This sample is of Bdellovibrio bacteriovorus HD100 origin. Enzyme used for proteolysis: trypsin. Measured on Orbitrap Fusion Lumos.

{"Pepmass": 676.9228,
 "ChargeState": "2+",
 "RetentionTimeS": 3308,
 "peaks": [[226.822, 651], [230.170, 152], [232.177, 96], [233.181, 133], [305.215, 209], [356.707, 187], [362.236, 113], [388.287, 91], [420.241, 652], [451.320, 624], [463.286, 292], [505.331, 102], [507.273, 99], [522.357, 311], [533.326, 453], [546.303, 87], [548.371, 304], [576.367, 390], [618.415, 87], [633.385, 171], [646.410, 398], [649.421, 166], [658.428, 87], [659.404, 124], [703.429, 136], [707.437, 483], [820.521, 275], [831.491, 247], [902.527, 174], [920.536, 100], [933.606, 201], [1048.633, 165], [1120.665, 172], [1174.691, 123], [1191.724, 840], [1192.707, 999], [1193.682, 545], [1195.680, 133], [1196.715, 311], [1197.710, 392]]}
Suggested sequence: (tmtpro)-DIIGQAK(tmtpro) (very high)
Monoisotopic mass: 1351.8320 Da
Intensity explained: 40%
Cleavages seen: 6 of 6
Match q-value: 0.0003
Protein: ATP-dependent RNA helicase (dbpA, Q6MN67)
Measured neutral mass: 1351.831 Da
Order not fixed by the main ion series: none
Matched peaks:
305.215: intact tag
420.241: b1
451.320: y1
505.331: a2
522.357: y2
533.326: b2
618.415: a3
633.385: y3-NH3
646.410: b3
703.429: b4
707.437: y4
820.521: y5
831.491: b5
902.527: b6
933.606: y6